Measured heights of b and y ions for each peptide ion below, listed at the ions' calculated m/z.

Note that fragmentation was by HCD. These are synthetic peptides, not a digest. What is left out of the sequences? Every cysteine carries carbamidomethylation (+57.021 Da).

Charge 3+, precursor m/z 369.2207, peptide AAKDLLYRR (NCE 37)
moz:360.729; intensity:100; id:y5++ / moz:175.119; intensity:76; id:y1 / moz:418.243; intensity:52; id:y6++ / moz:482.290; intensity:23; id:y7++ / moz:304.187; intensity:14; id:y4++ / moz:517.809; intensity:11; id:y8++
moz:143.081; intensity:9; id:b2 / moz:494.283; intensity:6; id:y3 / moz:247.645; intensity:5; id:y3++ / moz:607.367; intensity:4; id:y4 / moz:775.435; intensity:4; id:b7 / moz:331.220; intensity:3; id:y2
moz:835.478; intensity:3; id:y6 / moz:386.203; intensity:3; id:b4 / moz:720.452; intensity:2; id:y5 / moz:166.114; intensity:1; id:y2++ / moz:499.287; intensity:1; id:b5 / moz:466.272; intensity:1; id:b8++
moz:193.605; intensity:1; id:b4++

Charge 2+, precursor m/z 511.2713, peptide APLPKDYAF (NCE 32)
moz:740.361; intensity:100; id:y6 / moz:169.097; intensity:52; id:b2 / moz:166.086; intensity:52; id:y1 / moz:853.445; intensity:20; id:y7 / moz:785.419; intensity:15; id:b7 / moz:856.456; intensity:12; id:b8
moz:282.181; intensity:10; id:b3 / moz:237.123; intensity:10; id:y2 / moz:643.309; intensity:8; id:y5 / moz:475.753; intensity:7; id:y8++ / moz:370.684; intensity:6; id:y6++ / moz:950.498; intensity:4; id:y8
moz:622.356; intensity:3; id:b6 / moz:400.187; intensity:2; id:y3 / moz:393.213; intensity:2; id:b7++ / moz:427.226; intensity:1; id:y7++

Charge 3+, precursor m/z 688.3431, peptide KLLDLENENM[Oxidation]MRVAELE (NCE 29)
moz:901.942; intensity:100; id:b15++ / moz:148.060; intensity:96; id:y1 / moz:261.145; intensity:50; id:y2 / moz:837.421; intensity:28; id:b14++ / moz:958.484; intensity:23; id:b16++ / moz:801.903; intensity:14; id:b13++
moz:470.297; intensity:11; id:b4 / moz:752.368; intensity:11; id:b12++ / moz:712.424; intensity:10; id:b6 / moz:583.381; intensity:9; id:b5 / moz:955.509; intensity:8; id:b8 / moz:826.467; intensity:7; id:b7
moz:355.270; intensity:6; id:b3 / moz:242.186; intensity:6; id:b2 / moz:716.394; intensity:5; id:y6 / moz:847.434; intensity:5; id:y7 / moz:1069.552; intensity:5; id:b9 / moz:994.470; intensity:3; id:y8
moz:390.187; intensity:3; id:y3 / moz:608.798; intensity:3; id:b10++ / moz:1108.513; intensity:3; id:y9 / moz:535.280; intensity:2; id:b9++ / moz:674.318; intensity:2; id:b11++ / moz:478.258; intensity:2; id:b8++
moz:461.224; intensity:1; id:y4

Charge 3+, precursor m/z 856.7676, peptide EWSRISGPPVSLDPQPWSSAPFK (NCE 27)
moz:1144.579; intensity:100; id:y10 / moz:919.467; intensity:94; id:y8 / moz:572.793; intensity:68; id:y10++ / moz:1424.717; intensity:55; id:b13 / moz:1109.574; intensity:29; id:b10 / moz:1259.605; intensity:29; id:y11
moz:391.234; intensity:26; id:y3 / moz:816.400; intensity:22; id:b7 / moz:460.237; intensity:19; id:y8++ / moz:505.756; intensity:15; id:b9++ / moz:759.378; intensity:13; id:b6 / moz:1309.690; intensity:13; id:b12
moz:555.291; intensity:12; id:b10++ / moz:630.306; intensity:11; id:y11++ / moz:636.335; intensity:11; id:y6 / moz:598.807; intensity:11; id:b11++ / moz:712.862; intensity:11; id:b13++ / moz:1459.722; intensity:10; id:y13
moz:457.230; intensity:10; id:b8++ / moz:1196.606; intensity:8; id:b11 / moz:672.346; intensity:8; id:b5 / moz:876.951; intensity:7; id:y16++ / moz:913.453; intensity:6; id:b8 / moz:1649.828; intensity:6; id:b15
moz:549.303; intensity:6; id:y5 / moz:1372.690; intensity:6; id:y12 / moz:1047.526; intensity:6; id:y9 / moz:822.414; intensity:5; id:y7 / moz:825.418; intensity:5; id:b15++ / moz:462.271; intensity:5; id:y4
moz:655.349; intensity:5; id:b12++ / moz:761.388; intensity:4; id:b14++ / moz:147.113; intensity:4; id:y1 / moz:559.262; intensity:4; id:b4 / moz:294.181; intensity:3; id:y2 / moz:1089.534; intensity:3; id:b20++
moz:1127.087; intensity:2; id:y21++ / moz:1010.500; intensity:2; id:b18++ / moz:1010.505; intensity:2; id:b9 / moz:905.462; intensity:2; id:y17++ / moz:730.364; intensity:2; id:y13++ / moz:828.425; intensity:2; id:y15++
moz:873.944; intensity:1; id:b16++ / moz:686.848; intensity:1; id:y12++ / moz:1655.843; intensity:1; id:y15 / moz:524.267; intensity:1; id:y9++ / moz:408.704; intensity:1; id:b7++

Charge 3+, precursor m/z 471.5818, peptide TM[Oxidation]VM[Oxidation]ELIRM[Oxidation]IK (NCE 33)
moz:582.828; intensity:100; id:y9++ / moz:533.293; intensity:66; id:y8++ / moz:147.113; intensity:55; id:y1 / moz:249.090; intensity:55; id:b2 / moz:918.544; intensity:36; id:y7 / moz:676.417; intensity:26; id:y5
moz:459.776; intensity:25; id:y7++ / moz:563.333; intensity:21; id:y4 / moz:789.502; intensity:18; id:y6 / moz:656.345; intensity:17; id:y10++ / moz:260.197; intensity:14; id:y2 / moz:407.232; intensity:9; id:y3
moz:1065.579; intensity:8; id:y8 / moz:348.159; intensity:7; id:b3 / moz:338.712; intensity:4; id:y5++